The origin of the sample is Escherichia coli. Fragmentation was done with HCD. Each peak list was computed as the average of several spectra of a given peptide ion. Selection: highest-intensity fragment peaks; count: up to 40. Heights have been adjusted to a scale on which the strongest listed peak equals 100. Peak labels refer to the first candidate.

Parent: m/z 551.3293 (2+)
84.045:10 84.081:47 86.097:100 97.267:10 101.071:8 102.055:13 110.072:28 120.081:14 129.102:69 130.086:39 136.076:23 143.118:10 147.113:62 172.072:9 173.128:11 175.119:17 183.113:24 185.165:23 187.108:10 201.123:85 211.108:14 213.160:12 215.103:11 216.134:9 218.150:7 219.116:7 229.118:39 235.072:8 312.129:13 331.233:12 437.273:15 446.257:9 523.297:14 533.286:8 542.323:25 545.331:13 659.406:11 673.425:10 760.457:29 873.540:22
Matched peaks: 147.113: y1 +K | 331.233: y3 +AI | 446.257: y4 +D | 545.331: y5 +V | 673.425: y6 +K | 760.457: y7 +S | 873.540: y8 +L | 437.273: y8^2 | 229.118: b2 +EV | 129.102: y1-H2O | 130.086: y1-NH3 | 211.108: b2-H2O | 102.055: a1 | 201.123: a2 | 542.323: prec-H2O^2 | 185.165: int. VL-CO | 187.108: int. VD-CO | 213.160: int. VL | 215.103: int. VD | 216.134: int. SK | 84.045: E-H2O immonium | 84.081: K-NH3 immonium | 86.097: L/I immonium
Suggested sequence: EVLSKVDAIK
Reliability: 99%
Chemical formula: C49H88N12O16
Calculated mass: 1100.6441 Da
Matched intensity: 75%
Backbone bonds with an ion: 7 of 9
From protein: HTH-type transcriptional regulator CysB (cysB, P0A9F3)
Organism: Escherichia coli